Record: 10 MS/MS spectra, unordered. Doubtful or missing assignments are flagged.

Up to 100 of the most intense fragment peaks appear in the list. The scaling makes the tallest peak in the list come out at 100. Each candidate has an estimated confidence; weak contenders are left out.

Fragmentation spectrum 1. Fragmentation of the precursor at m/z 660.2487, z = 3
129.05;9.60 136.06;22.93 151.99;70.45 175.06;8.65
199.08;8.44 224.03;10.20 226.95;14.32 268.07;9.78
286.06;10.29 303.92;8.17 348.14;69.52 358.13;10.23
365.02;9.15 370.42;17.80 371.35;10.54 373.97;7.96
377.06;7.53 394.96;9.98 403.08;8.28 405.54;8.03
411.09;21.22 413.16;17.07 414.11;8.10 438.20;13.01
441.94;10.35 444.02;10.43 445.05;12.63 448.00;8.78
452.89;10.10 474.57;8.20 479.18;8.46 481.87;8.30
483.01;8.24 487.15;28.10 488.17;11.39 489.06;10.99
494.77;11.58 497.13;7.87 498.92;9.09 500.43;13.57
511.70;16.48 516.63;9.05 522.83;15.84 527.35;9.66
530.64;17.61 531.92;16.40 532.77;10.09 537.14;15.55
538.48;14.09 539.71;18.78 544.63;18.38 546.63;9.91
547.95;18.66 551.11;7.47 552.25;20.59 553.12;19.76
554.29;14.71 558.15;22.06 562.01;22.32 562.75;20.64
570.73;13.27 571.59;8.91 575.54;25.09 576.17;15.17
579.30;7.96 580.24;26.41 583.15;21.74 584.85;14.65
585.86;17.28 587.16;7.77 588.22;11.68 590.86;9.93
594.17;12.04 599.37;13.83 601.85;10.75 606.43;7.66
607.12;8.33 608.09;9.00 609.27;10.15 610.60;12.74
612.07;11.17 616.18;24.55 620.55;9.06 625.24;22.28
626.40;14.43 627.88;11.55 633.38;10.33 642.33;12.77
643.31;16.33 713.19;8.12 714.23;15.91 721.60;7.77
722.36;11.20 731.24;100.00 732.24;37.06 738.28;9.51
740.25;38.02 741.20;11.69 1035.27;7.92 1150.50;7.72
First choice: KEHDDPDSEPDEENS(+79.97)R
Est. probability: 98%
Formula: C74H112N23O39P
Explained intensity: 20%
Order not fixed by the main ion series: K1-D5, D7-E9, E12-S15
Peaks accounted for:
175.06 → y1 +R
714.23 → y5
625.24 → b5
722.36 → b6 +P
527.35 → b9++ +DSE
1150.50 → b10 +P
633.38 → b11++ +D
487.15 → y4-H3PO4
616.18 → y5-H3PO4
731.24 → y6-H3PO4
377.06 → b3-H2O
1035.27 → b9-H2O
627.88 → prec-H3PO4+++
488.17 → y4-H3PO4 13C
732.24 → y6-H3PO4 13C

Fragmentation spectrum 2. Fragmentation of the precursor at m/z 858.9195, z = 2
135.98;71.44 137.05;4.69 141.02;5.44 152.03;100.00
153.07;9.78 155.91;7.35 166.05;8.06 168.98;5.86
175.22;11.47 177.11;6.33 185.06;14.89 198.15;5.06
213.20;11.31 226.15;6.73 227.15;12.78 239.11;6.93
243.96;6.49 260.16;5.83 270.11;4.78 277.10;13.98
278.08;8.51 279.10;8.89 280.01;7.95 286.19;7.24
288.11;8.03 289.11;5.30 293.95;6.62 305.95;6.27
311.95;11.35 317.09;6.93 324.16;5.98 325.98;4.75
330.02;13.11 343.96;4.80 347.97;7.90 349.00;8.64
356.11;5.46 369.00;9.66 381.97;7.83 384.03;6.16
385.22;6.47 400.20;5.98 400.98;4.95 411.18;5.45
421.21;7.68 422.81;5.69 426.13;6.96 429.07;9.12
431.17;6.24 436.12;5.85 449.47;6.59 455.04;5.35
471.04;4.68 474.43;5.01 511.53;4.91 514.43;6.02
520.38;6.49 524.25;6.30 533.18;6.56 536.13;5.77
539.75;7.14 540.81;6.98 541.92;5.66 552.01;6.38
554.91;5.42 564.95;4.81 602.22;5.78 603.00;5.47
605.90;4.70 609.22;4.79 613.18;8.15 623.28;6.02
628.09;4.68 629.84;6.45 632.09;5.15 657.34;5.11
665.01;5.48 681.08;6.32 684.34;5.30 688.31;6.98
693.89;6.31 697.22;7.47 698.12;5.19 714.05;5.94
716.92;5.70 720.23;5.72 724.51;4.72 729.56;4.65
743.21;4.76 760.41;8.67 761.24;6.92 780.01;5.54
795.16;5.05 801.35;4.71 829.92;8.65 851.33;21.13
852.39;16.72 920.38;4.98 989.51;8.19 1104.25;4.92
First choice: no confident match

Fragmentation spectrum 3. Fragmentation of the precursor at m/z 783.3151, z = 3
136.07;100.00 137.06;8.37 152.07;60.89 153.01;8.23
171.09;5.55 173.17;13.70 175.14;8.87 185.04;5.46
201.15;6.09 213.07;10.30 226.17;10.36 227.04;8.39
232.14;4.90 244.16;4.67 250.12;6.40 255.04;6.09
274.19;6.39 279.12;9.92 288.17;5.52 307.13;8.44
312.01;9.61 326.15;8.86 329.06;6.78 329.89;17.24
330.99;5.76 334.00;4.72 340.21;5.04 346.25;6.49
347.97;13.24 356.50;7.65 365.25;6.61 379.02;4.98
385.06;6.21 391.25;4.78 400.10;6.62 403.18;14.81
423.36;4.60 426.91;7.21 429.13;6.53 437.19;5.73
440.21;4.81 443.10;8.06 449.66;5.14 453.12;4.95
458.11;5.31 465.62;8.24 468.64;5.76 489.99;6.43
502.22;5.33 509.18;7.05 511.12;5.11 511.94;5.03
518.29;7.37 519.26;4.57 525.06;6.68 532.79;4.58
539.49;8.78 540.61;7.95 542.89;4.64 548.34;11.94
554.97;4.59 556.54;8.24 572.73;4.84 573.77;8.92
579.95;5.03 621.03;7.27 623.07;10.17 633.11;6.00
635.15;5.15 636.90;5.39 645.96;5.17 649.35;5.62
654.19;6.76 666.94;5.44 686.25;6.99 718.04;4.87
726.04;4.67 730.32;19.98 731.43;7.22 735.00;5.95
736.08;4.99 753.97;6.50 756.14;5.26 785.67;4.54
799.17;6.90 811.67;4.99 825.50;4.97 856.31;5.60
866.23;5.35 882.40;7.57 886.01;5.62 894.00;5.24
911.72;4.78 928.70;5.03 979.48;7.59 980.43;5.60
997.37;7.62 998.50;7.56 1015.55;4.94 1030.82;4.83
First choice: SLSNSNPDISGT(+79.97)PTS(+79.97)PDDEVR
Est. probability: 70%
Other possibilities: SLSNSNPDIS(+79.97)GTPTS(+79.97)PDDEVR - 10%; SLSNS(+79.97)NPDISGTPTS(+79.97)PDDEVR - 5%; SLSNSNPDISGTPT(+79.97)S(+79.97)PDDEVR - 5%
Localization is not certain.
Protein: Dedicator of cytokinesis protein 7 (Dock7, Q8R1A4)
Peaks accounted for under the best match:
175.14 → y1 +R
274.19 → y2 +V
403.18 → y3 +E
518.29 → y4 +D
730.32 → y6 +PD
548.34 → y9++ +PTS(+79.97)
201.15 → b2 +SL
288.17 → b3 +S
1015.55 → b10
173.17 → a2
731.43 → y6 13C

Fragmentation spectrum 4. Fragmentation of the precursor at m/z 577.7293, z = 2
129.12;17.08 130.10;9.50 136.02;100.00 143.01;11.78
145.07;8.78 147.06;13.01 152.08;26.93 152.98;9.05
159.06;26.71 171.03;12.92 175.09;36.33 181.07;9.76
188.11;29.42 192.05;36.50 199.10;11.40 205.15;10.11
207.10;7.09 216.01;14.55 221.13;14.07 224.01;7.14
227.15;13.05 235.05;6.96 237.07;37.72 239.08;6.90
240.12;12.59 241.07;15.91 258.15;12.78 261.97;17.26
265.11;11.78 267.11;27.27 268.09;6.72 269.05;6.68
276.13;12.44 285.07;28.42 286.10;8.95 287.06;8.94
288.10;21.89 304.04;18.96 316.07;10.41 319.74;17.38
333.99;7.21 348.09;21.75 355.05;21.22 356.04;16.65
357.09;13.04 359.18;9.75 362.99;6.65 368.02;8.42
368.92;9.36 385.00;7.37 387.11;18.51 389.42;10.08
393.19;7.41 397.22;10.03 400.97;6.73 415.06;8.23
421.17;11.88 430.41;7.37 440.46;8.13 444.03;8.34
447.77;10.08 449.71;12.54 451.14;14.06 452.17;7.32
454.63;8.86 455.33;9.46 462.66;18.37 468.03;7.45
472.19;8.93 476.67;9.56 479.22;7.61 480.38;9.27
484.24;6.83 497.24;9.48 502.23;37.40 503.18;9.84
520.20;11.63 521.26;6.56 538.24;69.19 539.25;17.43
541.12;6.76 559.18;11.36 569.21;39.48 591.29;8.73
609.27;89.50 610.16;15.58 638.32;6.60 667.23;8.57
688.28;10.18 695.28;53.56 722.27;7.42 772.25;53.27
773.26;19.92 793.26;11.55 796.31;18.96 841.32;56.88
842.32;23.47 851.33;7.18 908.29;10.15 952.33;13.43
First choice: NTS(+79.97)YASFER
Est. probability: 98%
Formula: C46H68N13O20P
Explained intensity: 38%
Protein: Death-associated protein kinase 3 (Dapk3, O54784)
Order not fixed by the main ion series: N1-T2
Peaks accounted for:
175.09 → y1 +R
304.04 → y2 +E
451.14 → y3 +F
538.24 → y4 +S
609.27 → y5 +A
772.25 → y6 +Y
216.01 → b2 +NT
851.33 → b7
520.20 → y4-H2O
591.29 → y5-H2O
841.32 → y7-H3PO4
199.10 → b2-NH3
285.07 → b3-H3PO4
188.11 → a2
355.05 → a3
136.02 → Imm-Y
539.25 → y4 13C
610.16 → y5 13C
773.26 → y6 13C
842.32 → y7-H3PO4 13C

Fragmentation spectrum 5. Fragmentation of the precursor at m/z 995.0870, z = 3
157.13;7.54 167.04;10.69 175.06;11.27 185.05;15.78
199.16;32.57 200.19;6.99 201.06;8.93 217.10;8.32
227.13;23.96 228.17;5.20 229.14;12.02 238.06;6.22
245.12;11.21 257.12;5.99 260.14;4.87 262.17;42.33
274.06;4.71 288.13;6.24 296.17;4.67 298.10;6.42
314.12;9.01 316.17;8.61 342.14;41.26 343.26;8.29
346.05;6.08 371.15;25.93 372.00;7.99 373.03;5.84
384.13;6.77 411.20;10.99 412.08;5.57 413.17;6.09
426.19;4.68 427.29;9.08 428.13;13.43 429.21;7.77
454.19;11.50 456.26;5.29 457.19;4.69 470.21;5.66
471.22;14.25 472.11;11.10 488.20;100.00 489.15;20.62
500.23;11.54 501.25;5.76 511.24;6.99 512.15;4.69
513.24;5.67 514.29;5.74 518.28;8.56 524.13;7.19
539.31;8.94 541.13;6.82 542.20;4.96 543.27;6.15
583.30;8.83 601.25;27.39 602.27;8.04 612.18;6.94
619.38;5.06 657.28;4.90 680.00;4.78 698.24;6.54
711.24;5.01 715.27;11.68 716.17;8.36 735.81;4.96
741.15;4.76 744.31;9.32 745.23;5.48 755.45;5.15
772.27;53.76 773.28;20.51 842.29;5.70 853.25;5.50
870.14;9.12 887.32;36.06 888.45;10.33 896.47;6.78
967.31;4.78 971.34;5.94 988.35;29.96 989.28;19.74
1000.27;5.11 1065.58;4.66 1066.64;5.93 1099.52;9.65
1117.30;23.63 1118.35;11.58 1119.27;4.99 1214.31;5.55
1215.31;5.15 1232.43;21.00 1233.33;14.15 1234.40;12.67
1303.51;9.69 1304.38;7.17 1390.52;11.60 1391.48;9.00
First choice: LLDLSDS(+79.97)TSVAS(+79.97)FPSADETDGNLPESR
Est. probability: 25%
Other possibilities: LLDLSDS(+79.97)TS(+79.97)VASFPSADETDGNLPESR - 15%; LLDLSDS(+79.97)T(+79.97)SVASFPSADETDGNLPESR - 15%; LLDLSDSTS(+79.97)VAS(+79.97)FPSADETDGNLPESR - 15%
Localization is not certain.
Peaks accounted for under the best match:
175.06 → y1 +R
262.17 → y2 +S
488.20 → y4 +PE
601.25 → y5 +L
715.27 → y6 +N
772.27 → y7 +G
887.32 → y8 +D
988.35 → y9 +T
1117.30 → y10 +E
1232.43 → y11 +D
1303.51 → y12 +A
1390.52 → y13 +S
744.31 → y14++ +P
227.13 → b2 +LL
342.14 → b3 +D
657.28 → b6 +LSD
470.21 → y4-H2O
471.22 → y4-NH3
583.30 → y5-H2O
698.24 → y6-NH3
971.34 → y9-NH3
524.13 → b5-H2O
199.16 → a2
314.12 → a3
514.29 → a5
245.12 → y2-NH3 or y4++
489.15 → y4 13C
602.27 → y5 13C
773.28 → y7 13C
888.45 → y8 13C
989.28 → y9 13C
1118.35 → y10 13C
1233.33 → y11 13C
1304.38 → y12 13C
1391.48 → y13 13C

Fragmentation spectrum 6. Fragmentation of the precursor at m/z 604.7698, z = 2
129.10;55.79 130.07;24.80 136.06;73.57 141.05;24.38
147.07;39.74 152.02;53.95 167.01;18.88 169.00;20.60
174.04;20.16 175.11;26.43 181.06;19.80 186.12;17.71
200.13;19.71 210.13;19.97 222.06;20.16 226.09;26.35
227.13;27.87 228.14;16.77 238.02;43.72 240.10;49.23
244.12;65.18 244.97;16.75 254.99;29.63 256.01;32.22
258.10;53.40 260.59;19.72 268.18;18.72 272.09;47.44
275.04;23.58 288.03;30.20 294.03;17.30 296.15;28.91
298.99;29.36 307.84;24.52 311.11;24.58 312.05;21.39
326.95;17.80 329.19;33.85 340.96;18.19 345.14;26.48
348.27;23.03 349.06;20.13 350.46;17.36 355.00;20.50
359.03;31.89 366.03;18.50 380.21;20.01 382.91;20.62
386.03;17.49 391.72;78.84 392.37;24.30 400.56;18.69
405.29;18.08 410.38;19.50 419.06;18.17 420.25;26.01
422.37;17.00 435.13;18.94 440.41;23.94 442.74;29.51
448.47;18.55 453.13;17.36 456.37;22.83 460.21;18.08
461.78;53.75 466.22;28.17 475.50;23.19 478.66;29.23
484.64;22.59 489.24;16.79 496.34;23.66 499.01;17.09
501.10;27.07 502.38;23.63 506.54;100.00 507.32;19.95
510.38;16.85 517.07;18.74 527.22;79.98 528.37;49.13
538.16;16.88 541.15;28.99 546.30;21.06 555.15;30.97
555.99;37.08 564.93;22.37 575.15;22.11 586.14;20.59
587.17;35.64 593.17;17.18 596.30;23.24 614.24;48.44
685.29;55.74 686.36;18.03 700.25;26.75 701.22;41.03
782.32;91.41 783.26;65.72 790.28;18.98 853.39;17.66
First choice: TS(+79.97)SAPASPASPR
Est. probability: 55%
Other possibilities: T(+79.97)SSAPASPASPR - 25%; TSS(+79.97)APASPASPR - 20%
Localization is not certain.
Protein: SH2B adapter protein 3 (Sh2b3, O09039)
Peaks accounted for under the best match:
175.11 → y1 +R
272.09 → y2 +P
359.03 → y3 +S
527.22 → y5 +PA
614.24 → y6 +S
685.29 → y7 +A
782.32 → y8 +P
391.72 → y8++
853.39 → y9 +A
258.10 → b3-H3PO4
329.19 → b4-H3PO4
555.99 → prec-H3PO4++
686.36 → y7 13C

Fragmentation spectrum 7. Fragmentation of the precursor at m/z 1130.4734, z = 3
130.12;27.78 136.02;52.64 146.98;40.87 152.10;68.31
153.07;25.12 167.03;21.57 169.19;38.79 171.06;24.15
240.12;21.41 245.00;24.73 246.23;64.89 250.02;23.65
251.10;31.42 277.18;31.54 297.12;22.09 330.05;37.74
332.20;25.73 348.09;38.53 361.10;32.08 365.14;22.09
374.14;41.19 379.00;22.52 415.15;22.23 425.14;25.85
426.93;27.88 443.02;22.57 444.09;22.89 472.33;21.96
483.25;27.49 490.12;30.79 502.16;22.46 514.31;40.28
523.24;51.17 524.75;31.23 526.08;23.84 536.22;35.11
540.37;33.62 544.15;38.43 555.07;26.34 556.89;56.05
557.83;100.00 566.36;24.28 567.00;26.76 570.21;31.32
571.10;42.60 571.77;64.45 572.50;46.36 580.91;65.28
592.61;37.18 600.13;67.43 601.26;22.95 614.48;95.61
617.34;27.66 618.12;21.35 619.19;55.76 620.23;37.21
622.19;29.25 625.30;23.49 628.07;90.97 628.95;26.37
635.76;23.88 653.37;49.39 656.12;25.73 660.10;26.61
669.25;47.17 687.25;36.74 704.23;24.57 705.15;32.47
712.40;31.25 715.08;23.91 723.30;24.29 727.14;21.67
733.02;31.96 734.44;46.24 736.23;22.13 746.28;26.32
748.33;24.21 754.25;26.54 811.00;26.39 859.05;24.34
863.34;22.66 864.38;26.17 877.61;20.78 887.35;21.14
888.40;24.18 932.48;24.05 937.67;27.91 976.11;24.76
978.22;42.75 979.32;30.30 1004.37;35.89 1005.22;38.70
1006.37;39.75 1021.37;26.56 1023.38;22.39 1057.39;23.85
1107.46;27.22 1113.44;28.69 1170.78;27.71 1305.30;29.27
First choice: CGS(+79.97)GPVHISGQHLVAVEEDAESEDEDEEDVK
Est. probability: 50%
Other possibilities: CGSGPVHISGQHLVAVEEDAES(+79.97)EDEDEEDVK - 35%; CGSGPVHIS(+79.97)GQHLVAVEEDAESEDEDEEDVK - 10%
Localization is not certain.
Protein: Nucleophosmin (Npm1, Q61937)
Peaks accounted for under the best match:
146.98 → y1 +K
246.23 → y2 +V
361.10 → y3 +D
490.12 → y4 +E
619.19 → y5 +E
734.44 → y6 +D
863.34 → y7 +E
978.22 → y8 +D
1107.46 → y9 +E
580.91 → b6
1305.30 → y11-H2O
483.25 → b6-H3PO4
571.77 → b12-H3PO4++
979.32 → y8 13C

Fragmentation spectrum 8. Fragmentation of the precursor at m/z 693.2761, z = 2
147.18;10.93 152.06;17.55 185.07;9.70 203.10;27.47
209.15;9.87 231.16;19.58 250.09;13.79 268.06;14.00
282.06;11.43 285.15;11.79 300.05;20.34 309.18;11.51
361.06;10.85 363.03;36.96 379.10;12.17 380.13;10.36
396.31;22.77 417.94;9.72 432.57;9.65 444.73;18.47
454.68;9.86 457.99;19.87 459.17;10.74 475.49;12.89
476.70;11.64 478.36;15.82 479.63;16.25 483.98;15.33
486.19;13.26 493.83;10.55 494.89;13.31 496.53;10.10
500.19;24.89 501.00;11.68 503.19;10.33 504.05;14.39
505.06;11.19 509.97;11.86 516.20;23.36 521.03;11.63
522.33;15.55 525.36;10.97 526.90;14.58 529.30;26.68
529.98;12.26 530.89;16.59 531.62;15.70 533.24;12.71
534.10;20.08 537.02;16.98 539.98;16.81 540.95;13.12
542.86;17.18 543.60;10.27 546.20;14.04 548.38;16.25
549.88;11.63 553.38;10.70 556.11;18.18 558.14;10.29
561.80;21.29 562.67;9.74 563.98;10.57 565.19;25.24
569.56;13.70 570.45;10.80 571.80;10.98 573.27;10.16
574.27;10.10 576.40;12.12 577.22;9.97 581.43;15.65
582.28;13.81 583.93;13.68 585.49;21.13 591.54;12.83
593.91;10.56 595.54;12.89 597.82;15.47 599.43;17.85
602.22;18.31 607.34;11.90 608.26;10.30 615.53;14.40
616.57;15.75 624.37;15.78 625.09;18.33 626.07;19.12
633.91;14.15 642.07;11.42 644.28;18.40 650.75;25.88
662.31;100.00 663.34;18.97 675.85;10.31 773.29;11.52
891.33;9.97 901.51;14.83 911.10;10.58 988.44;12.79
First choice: TES(+79.97)PTQPSDTDK
Est. probability: 98%
Formula: C52H85N14O28P
Explained intensity: 19%
Protein: U3 small nucleolar RNA-associated protein 15 homolog (Utp15, Q8C7V3)
Order not fixed by the main ion series: T1-E2, P4-Q6, T10-D11
Peaks accounted for:
147.18 → y1 +K
363.03 → y3 +TD
478.36 → y4 +D
565.19 → y5 +S
662.31 → y6 +P
988.44 → y9 +PTQ
231.16 → b2 +TE
300.05 → b3-H3PO4
203.10 → a2
891.33 → y8 or b8-NH3
663.34 → y6 13C

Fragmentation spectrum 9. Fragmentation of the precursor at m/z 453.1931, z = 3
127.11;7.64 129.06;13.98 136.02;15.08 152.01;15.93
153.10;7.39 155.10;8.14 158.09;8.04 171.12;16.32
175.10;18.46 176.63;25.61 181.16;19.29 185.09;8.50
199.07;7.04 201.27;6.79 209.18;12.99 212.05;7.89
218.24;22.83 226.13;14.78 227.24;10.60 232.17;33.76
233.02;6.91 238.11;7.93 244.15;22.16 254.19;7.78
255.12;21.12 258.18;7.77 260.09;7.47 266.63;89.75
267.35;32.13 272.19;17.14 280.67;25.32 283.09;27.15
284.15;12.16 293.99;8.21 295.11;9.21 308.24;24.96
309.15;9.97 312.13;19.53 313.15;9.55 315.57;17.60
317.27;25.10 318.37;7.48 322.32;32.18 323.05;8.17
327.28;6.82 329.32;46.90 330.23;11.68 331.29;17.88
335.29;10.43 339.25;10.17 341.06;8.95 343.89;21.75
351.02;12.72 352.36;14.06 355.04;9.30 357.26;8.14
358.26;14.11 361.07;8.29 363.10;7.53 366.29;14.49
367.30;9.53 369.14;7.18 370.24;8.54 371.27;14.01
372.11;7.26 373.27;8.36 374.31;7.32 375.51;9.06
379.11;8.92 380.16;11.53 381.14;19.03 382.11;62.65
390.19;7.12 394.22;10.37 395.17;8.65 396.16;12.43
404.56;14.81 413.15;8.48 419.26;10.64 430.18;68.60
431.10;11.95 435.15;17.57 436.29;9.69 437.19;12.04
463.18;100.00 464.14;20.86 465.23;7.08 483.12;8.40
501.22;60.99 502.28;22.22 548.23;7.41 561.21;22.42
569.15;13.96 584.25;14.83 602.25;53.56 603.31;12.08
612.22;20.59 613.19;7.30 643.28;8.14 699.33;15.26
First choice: S(+79.97)RGPT(+79.97)PTATGPR
Est. probability: 95%
Other possibilities: SRGPT(+79.97)PT(+79.97)ATGPR - 5%
Localization is not certain.
Formula: C49H86N18O23P2
Explained intensity: 25%
Protein: MAP7 domain-containing protein 1 (Map7d1, A2AJI0)
Order not fixed by the main ion series: S1-G3, P4-T5
Peaks accounted for under the best match:
175.10 → y1 +R
272.19 → y2 +P
329.32 → y3 +G
430.18 → y4 +T
501.22 → y5 +A
602.25 → y6 +T
699.33 → y7 +P
381.14 → b3 +S(+79.97)RG
254.19 → y2-H2O
283.09 → b3-H3PO4
363.10 → b3-H2O
561.21 → b5-H3PO4
380.16 → b4-H3PO4 or b7-H3PO4++
431.10 → y4 13C
502.28 → y5 13C
603.31 → y6 13C

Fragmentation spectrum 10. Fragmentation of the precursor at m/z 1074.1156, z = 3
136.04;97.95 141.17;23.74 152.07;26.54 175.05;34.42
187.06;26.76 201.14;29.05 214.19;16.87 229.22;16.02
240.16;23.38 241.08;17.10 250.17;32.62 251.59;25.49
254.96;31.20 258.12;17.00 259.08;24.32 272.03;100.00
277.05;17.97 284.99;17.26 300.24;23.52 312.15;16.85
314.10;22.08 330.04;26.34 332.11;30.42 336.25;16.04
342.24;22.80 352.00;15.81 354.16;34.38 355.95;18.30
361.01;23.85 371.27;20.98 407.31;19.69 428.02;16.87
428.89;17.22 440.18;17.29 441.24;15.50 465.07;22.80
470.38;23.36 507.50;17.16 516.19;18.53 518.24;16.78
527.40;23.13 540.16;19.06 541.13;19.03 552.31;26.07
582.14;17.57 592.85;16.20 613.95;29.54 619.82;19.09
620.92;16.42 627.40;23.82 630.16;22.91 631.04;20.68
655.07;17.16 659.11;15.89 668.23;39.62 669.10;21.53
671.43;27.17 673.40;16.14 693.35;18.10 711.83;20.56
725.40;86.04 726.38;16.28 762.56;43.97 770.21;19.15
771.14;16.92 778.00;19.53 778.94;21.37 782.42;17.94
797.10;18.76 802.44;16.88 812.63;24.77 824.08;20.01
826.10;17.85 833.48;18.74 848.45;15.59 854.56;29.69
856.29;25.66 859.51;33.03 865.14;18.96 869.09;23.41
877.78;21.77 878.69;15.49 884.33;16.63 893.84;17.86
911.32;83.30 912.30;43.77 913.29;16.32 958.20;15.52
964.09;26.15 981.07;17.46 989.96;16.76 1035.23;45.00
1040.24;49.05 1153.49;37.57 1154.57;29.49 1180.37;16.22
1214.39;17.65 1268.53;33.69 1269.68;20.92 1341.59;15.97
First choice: no reliable match

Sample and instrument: The sample comes from Mus musculus. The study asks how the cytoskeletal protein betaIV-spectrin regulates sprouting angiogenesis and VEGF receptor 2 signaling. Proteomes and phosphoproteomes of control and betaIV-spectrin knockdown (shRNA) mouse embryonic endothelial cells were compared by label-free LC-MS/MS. The instrument in this experiment was Orbitrap Fusion Lumos. Fragment masses are of low resolution, good to about 0.5 m/z.